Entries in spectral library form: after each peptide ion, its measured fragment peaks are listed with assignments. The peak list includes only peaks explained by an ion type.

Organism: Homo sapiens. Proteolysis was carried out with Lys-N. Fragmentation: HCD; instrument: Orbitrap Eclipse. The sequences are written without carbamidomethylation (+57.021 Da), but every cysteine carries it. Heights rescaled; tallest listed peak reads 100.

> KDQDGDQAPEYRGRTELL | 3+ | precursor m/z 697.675
132.101	5	y1
226.117	10	b2-H2O
227.102	11	b2-NH3
244.128	12	b2
372.188	4	b3
487.213	13	b4
504.286	27	y8++
617.326	14	y10++
652.852	7	y11++
659.260	10	b6
688.393	4	y6
691.677	17	p-H2O+++
691.998	38	p-NH3+++
692.333	59	p-NH3+++ M+1
707.871	7	y12-H2O++
708.376	13	y12-NH3++
716.880	59	y12++
774.382	6	y13++
802.904	60	y14++
851.894	6	y15-NH3++
858.359	5	b8
860.412	39	y15++
915.423	13	b16-NH3++
915.937	29	y16-NH3++
924.444	55	y16++
973.458	9	y17-NH3++
981.958	100	y17++
1084.469	7	b10
1216.643	11	y10-NH3
Match probability: 0.99